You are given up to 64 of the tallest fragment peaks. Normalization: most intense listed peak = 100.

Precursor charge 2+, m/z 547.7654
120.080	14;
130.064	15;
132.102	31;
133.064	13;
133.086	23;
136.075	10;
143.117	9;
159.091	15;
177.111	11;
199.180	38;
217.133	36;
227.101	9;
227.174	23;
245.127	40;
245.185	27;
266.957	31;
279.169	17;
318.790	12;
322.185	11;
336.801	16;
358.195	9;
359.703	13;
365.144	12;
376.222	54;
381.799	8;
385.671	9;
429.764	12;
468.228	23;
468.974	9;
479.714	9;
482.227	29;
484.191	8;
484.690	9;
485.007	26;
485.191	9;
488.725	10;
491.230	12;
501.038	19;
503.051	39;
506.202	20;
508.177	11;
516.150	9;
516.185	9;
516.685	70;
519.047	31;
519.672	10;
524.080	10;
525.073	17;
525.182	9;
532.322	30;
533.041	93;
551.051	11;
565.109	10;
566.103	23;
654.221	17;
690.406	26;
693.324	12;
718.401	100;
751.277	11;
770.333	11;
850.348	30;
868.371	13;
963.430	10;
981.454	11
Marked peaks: 132.102 y1, 245.185 y2, 525.182 b4, 654.221 b5, 751.277 b6, 850.348 b7, 963.430 b8, 227.174 y2-18, 120.080 immonium F
Top candidate: MMFDEPVLL [probable, 90%]
Mods: none
Molecular formula: C50H79N9O14S2
Calculated mass: 1093.5188 Da
Precursor mass error: -2.3 ppm
Cleavages seen: 5 of 8
Source protein: E3 ubiquitin-protein ligase MYCBP2 (MYCBP2, O75592)
Residues: 1317-1325
Protein's organism: Homo sapiens
Precursor neutral mass: 1093.516 Da
Residues whose order the peaks leave open: M1-D4

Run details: The sample was prepared from Homo sapiens. Sample details: material: tumor tissue; clinical group: clear cell renal cell carcinoma; extract: HLA class I peptides (W6/32 immunoprecipitation). Prep note: protease digestion skipped. Note that the data were acquired on LTQ Orbitrap with HCD fragmentation.